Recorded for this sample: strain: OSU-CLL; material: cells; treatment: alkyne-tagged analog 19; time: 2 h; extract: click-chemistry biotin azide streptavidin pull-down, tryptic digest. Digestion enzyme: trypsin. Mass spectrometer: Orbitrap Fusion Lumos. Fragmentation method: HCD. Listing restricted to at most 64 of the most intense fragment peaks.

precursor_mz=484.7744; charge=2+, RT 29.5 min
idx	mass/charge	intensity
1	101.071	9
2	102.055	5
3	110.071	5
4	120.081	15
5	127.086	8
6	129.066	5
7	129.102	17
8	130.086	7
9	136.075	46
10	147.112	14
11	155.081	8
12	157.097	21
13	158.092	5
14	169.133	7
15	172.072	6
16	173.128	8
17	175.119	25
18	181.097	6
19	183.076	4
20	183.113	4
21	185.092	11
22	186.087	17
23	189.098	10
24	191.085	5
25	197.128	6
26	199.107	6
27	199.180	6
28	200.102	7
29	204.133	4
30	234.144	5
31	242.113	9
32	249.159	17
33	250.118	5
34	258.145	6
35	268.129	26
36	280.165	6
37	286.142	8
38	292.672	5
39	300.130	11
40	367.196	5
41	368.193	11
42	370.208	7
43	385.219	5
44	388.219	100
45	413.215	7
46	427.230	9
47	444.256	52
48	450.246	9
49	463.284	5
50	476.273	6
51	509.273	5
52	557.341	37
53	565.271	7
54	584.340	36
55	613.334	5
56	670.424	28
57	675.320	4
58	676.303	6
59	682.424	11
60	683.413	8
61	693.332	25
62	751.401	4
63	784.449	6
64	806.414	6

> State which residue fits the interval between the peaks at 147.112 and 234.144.
Here the gap is 87.032, a match for serine (S) with its residue mass of 87.032.

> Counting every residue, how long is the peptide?
The peptide has 10 residues.

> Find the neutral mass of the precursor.
967.534 Da, obtained as 2 × (m/z − 1.00728).

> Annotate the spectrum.
129.10 y1-H2O
130.09 y1-NH3
147.11 y1
157.10 a2
185.09 b2
234.14 y2
242.11 int(PGS)
258.15 a3
268.13 b3-H2O
286.14 b3
292.67 y6++
367.20 b4-H2O
370.21 y4-H2O
388.22 y4
584.34 y6
683.41 y7
784.45 y8

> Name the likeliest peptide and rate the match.
SPTVPVPGSK
Confidence in the match: confident, 99%
Next best: none

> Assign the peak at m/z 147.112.
m/z: 147.112 | Ion: y1 | Description: the last residue (K), charge 1+

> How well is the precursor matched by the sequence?
Theoretical m/z = 484.7742, thus error = +0.4 ppm.